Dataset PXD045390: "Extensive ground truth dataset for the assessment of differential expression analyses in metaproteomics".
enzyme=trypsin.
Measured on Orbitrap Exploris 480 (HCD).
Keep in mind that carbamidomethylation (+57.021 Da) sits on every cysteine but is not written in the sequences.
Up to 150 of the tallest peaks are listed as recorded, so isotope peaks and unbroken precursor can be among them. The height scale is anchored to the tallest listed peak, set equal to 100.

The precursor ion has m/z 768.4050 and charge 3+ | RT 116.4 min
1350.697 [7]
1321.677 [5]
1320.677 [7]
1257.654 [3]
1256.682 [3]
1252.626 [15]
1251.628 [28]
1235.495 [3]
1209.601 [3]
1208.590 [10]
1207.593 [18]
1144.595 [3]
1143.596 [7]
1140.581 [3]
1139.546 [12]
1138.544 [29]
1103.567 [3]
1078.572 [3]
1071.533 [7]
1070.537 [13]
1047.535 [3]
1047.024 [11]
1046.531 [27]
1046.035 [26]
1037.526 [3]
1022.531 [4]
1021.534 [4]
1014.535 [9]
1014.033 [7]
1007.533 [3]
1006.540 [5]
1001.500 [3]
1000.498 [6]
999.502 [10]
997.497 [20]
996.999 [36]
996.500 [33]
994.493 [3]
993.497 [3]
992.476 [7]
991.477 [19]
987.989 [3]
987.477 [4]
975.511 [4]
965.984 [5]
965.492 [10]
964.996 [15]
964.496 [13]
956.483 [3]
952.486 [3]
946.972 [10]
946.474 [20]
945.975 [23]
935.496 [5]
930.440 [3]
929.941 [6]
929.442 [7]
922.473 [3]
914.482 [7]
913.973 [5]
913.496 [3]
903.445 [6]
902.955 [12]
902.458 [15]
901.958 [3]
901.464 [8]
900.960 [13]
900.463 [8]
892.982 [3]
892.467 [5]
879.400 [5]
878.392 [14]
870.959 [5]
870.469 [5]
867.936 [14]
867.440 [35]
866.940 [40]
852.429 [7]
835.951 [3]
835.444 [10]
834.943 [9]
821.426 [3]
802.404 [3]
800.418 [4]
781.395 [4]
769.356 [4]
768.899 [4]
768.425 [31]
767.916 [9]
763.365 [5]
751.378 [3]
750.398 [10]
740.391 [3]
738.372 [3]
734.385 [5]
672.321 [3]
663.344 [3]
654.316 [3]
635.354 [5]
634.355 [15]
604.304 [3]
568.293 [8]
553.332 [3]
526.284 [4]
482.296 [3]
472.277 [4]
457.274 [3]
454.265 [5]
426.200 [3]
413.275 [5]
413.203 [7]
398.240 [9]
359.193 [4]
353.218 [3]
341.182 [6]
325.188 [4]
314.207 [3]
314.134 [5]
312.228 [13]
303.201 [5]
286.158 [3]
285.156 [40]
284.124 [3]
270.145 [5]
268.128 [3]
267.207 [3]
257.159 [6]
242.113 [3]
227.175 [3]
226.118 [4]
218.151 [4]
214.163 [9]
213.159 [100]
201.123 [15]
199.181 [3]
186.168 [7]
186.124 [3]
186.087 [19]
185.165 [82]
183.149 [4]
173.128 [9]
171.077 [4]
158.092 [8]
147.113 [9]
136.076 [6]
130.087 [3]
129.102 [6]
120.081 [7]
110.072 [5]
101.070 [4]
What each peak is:
110.072 → imm(H)
120.081 → imm(F)
129.102 → y1-H2O
130.087 → y1-NH3
147.113 → y1
173.128 → internal-VT-CO
185.165 → a2
186.168 → a2 M+1
201.123 → internal-VT
213.159 → b2
214.163 → b2 M+1
270.145 → internal-APT
303.201 → y3
312.228 → b3
314.134 → internal-PTD
314.207 → internal-LVT
359.193 → internal-VTSA
413.203 → internal-PTDV
413.275 → b4
482.296 → b5-H2O
526.284 → internal-PTDVI
553.332 → b6-H2O
604.304 → y11²⁺
634.355 → y6
635.354 → y6 M+1
663.344 → internal-PTDVIH
781.395 → y7
834.943 → y16-CH4SO²⁺
835.444 → y16-CH4SO²⁺ M+1
835.951 → y16-CH4SO²⁺ M+2
852.429 → y8
866.940 → y16²⁺
867.440 → y16²⁺ M+1
867.936 → y16²⁺ M+2
902.458 → y17²⁺
902.955 → y17²⁺ M+1
913.973 → y18-CH4SO²⁺
914.482 → y18-CH4SO²⁺ M+1
935.496 → y9-CH4SO
945.975 → y18²⁺
946.474 → y18²⁺ M+1
946.972 → y18²⁺ M+2
964.496 → y19-CH4SO²⁺
964.996 → y19-CH4SO²⁺ M+1
965.492 → y19-CH4SO²⁺ M+2
996.500 → y19²⁺
996.999 → y19²⁺ M+1
997.497 → y19²⁺ M+2
999.502 → y9
1000.498 → y9 M+1
1001.500 → y9 M+2
1006.540 → y10-CH4SO
1014.033 → y20-CH4SO²⁺
1014.535 → y20-CH4SO²⁺ M+1
1037.526 → y20-NH3²⁺
1046.035 → y20²⁺
1046.531 → y20²⁺ M+1
1047.024 → y20²⁺ M+2
1047.535 → y20²⁺ M+3
1070.537 → y10
1071.533 → y10 M+1
1143.596 → y11-CH4SO
1144.595 → y11-CH4SO M+1
1207.593 → y11
1208.590 → y11 M+1
1209.601 → y11 M+2
1256.682 → y12-CH4SO
1320.677 → y12
1321.677 → y12 M+1
Possible identities: {"VLVTSAPTDVIHAFAM[Oxidation]PSFGVK": "high, 85%", "VLVTASPTDVIHAFAM[Oxidation]PSFGVK": "very low, 10%"}
The evidence is split between these peptides.
Modifications: oxidation on M16; Calculated mass: 2302.2031 Da; Mass error: -4.3 ppm; Bond coverage: 14 of 21; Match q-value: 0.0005; Neutral mass: 2302.193 Da; Order not fixed by the main ion series: V1-L2, P7-V10, P17-F19, G20-V21